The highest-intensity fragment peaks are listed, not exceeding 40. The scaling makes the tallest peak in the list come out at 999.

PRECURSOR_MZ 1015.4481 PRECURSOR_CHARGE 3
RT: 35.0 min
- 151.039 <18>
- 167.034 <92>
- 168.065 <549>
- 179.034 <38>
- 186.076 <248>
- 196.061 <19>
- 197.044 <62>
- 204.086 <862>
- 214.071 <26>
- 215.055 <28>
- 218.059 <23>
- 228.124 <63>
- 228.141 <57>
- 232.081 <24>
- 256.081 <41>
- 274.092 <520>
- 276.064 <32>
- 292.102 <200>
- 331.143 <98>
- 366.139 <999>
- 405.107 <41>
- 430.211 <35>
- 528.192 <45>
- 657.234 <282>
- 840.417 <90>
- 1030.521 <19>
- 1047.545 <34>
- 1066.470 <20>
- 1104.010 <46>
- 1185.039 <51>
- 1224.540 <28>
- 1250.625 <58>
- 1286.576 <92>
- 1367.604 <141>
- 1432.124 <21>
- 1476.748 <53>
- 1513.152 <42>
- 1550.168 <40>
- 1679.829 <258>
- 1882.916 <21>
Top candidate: C(cam)GLVPVLAENYNK plus an N-glycan near 1566 Da; its composition is open, taking the precursor as the M+2 isotope peak (highly likely, 90%)
Observed mass: 3043.322 Da
Matched peaks:
y9: 1047.545
b2: 218.059
b3: 331.143
b4: 430.211
y9-17: 1030.521
HexNAc-2H2O: 168.065
HexNAc-H2O: 186.076
HexNAc: 204.086
HexHexNAc: 366.139
Hex2HexNAc: 528.192
Y1^2: 840.417
Y4^2: 1104.010
Y5^2: 1185.039
Y0: 1476.748
Y1: 1679.829
Y2: 1882.916

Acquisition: Experimental condition: material: serum. Protease used: trypsin. Acquired with HCD fragmentation.